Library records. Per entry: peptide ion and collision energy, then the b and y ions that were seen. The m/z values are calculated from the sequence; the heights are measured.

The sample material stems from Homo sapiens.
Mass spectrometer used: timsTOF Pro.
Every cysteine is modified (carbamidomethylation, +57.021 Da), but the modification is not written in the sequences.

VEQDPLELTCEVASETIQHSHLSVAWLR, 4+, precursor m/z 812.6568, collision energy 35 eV
229.118 78 b_2
288.203 46 y_2
357.177 51 b_3
472.204 61 b_4
474.282 20 y_3
491.285 35 y_8 2+
545.319 35 y_4
603.331 41 y_10 2+
667.360 38 y_11 2+
682.341 33 b_6
723.902 34 y_12 2+
731.420 21 y_6
774.426 38 y_13 2+
811.383 22 b_7
844.504 30 y_7
882.463 84 y_15 2+
917.982 100 y_16 2+
924.467 8 b_8
967.516 41 y_17 2+
1032.037 65 y_18 2+
1068.595 36 y_9
1112.052 33 y_19 2+
1162.576 41 y_20 2+
1185.546 7 b_10
1219.118 17 y_21 2+
1283.640 33 y_22 2+
1314.588 8 b_11
1388.708 28 y_24 2+
1413.657 43 b_12

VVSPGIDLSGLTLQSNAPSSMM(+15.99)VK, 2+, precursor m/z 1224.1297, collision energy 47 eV
393.217 65 y_3
440.250 14 b_5
524.257 16 y_4
668.361 12 b_7
698.321 28 y_6
781.445 59 b_8
795.374 57 y_7
866.411 83 y_8
868.477 85 b_9
925.499 36 b_10
980.454 56 y_9
1038.583 58 b_11
1067.486 35 y_10
1195.545 100 y_11
1252.715 44 b_13
1308.629 12 y_12
1380.773 54 b_14
1467.805 64 b_15
1666.814 64 y_16

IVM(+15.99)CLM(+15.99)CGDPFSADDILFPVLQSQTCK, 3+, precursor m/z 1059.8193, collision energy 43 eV
307.143 24 y_2
360.195 14 b_3
408.191 37 y_3
520.226 10 b_4
530.776 100 y_9 2+
536.250 26 y_4
604.311 74 y_10 2+
623.282 16 y_5
633.310 17 b_5
660.853 43 y_11 2+
751.340 61 y_6
780.345 13 b_6
832.422 6 y_14 2+
864.424 35 y_7
940.376 22 b_7
963.493 12 y_8
997.397 11 b_8
1033.517 33 y_18 2+
1060.546 69 y_9
1112.424 24 b_9
1207.614 12 y_10
1320.698 5 y_11
1356.546 28 b_11

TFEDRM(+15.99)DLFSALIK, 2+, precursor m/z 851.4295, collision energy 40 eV
260.197 93 y_2
373.281 100 y_3
444.318 37 y_4
531.350 35 y_5
678.419 99 y_6
911.356 50 b_7
1024.440 72 b_8
1258.541 50 b_10
1329.578 60 b_11
1442.662 72 b_12
1555.746 31 b_13

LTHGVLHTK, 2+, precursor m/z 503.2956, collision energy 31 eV
248.160 19 y_2
352.198 39 b_3
385.219 38 y_3
409.219 42 b_4
498.303 28 y_4
508.288 41 b_5
597.372 12 y_5
621.372 29 b_6
654.393 100 y_6
758.431 21 b_7
791.452 48 y_7
892.500 16 y_8

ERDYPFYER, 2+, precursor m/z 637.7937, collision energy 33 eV
286.151 81 b_2
304.162 53 y_2
401.178 61 b_3
467.225 80 y_3
564.241 100 b_4
614.293 52 y_4
711.346 50 y_5
808.362 40 b_6
874.409 8 y_6
971.426 8 b_7
989.436 24 y_7
1100.468 25 b_8

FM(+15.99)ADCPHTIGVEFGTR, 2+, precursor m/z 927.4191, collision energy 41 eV
295.111 43 b_2
480.257 53 y_4
481.175 18 b_4
609.299 71 y_5
641.206 7 b_5
708.367 100 y_6
765.389 45 y_7
875.317 18 b_7
878.473 28 y_8
976.365 42 b_8
979.521 15 y_9
1089.449 44 b_9
1213.632 39 y_11
1245.539 9 b_11
1373.663 11 y_12
1374.582 18 b_12

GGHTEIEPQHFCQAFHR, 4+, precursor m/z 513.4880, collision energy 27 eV
312.178 81 y_2
329.675 65 y_5 2+
353.157 45 b_4
409.690 73 y_6 2+
459.246 73 y_3
482.199 100 b_5
483.224 41 y_7 2+
530.283 91 y_4
551.754 63 y_8 2+
595.283 82 b_6
617.286 77 b_11 2+
658.342 42 y_5
664.309 55 y_10 2+
697.301 24 b_12 2+
724.326 58 b_7
728.831 33 y_11 2+
785.373 17 y_12 2+
796.849 42 b_14 2+
818.373 91 y_6
821.379 8 b_8
849.894 55 y_13 2+
949.437 36 b_9
965.441 17 y_7
1327.611 18 y_10

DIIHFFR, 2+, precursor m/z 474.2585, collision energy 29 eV
229.118 35 b_2
322.187 17 y_2
469.256 100 y_3
479.261 7 b_4
606.315 91 y_4
626.330 11 b_5
719.399 65 y_5
773.398 8 b_6
832.483 8 y_6

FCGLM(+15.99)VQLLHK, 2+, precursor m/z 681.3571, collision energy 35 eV
284.172 28 y_2
308.106 71 b_2
365.128 71 b_3
397.256 100 y_3
478.212 46 b_4
510.340 63 y_4
625.247 37 b_5
638.398 37 y_5
724.316 44 b_6
737.467 50 y_6
852.374 18 b_7
884.502 24 y_7
965.458 8 b_8
997.586 32 y_8
1054.608 55 y_9
1215.601 18 b_10